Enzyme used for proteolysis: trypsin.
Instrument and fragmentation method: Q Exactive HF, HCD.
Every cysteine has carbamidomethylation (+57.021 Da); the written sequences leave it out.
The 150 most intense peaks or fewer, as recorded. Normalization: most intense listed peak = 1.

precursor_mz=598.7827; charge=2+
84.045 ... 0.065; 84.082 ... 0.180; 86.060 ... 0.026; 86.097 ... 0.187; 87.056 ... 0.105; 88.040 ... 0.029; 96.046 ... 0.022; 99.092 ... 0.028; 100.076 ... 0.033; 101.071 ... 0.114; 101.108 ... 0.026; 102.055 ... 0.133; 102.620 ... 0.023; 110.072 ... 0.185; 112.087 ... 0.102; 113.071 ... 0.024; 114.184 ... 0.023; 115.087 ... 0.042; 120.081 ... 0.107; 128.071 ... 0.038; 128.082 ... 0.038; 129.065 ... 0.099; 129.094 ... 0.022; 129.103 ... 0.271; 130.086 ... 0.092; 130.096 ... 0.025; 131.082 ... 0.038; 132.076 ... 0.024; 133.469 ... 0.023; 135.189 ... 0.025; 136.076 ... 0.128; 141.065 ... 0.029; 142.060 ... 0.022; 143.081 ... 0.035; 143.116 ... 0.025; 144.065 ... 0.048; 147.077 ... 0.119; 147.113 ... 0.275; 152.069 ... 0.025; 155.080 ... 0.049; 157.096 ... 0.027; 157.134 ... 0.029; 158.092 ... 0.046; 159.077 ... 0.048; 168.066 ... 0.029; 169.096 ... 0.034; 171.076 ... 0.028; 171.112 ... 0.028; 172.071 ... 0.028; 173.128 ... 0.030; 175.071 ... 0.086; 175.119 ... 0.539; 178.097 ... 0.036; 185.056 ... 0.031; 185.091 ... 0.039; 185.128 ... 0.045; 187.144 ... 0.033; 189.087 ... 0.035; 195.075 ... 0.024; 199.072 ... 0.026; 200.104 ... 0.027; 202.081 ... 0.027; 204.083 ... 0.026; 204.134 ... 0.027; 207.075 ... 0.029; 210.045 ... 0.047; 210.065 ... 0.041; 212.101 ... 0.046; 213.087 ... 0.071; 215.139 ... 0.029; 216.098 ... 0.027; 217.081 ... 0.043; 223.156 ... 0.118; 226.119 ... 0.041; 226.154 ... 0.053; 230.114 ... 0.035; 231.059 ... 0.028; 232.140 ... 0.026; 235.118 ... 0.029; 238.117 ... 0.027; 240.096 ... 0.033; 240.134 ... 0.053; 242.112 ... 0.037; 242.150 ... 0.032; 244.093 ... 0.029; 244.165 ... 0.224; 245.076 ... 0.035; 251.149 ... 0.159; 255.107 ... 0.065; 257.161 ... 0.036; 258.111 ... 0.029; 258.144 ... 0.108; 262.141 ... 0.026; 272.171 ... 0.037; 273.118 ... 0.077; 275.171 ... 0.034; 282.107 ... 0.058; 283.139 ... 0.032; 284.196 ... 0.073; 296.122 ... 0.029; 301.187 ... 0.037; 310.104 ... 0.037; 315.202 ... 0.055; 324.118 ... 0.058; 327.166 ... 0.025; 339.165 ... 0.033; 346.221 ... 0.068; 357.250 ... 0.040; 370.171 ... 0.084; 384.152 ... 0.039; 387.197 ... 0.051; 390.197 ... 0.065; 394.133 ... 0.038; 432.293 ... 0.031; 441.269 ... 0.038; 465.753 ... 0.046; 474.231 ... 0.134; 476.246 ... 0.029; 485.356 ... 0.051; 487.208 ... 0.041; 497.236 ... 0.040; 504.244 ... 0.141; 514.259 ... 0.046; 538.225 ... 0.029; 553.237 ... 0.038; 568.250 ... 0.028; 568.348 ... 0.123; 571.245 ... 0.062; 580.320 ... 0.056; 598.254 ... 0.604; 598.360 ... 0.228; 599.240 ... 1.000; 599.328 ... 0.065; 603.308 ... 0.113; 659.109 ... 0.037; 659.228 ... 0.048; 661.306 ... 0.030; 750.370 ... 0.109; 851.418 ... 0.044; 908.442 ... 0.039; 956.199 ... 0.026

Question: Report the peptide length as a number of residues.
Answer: 11 residues in total.

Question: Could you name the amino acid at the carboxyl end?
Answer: Lysine, K.

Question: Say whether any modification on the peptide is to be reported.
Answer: Negative.

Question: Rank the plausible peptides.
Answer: SSNGTFVNNEK, probability 99%

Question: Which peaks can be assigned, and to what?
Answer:
- 147.11: y1
- 129.10: y1-H2O
- 84.08: immonium K-NH3
- 504.24: y4
- 102.06: immonium E
- 147.08: a2
- 603.31: y5
- 750.37: y6
- 258.14: y2-H2O
- 120.08: immonium F
- 87.06: immonium N
- 130.09: y1-NH3
- 175.07: b2
- 390.20: y3
- 84.05: immonium E-H2O
- 851.42: y7
- 487.21: y4-NH3
- 908.44: y8
- 101.11: immonium K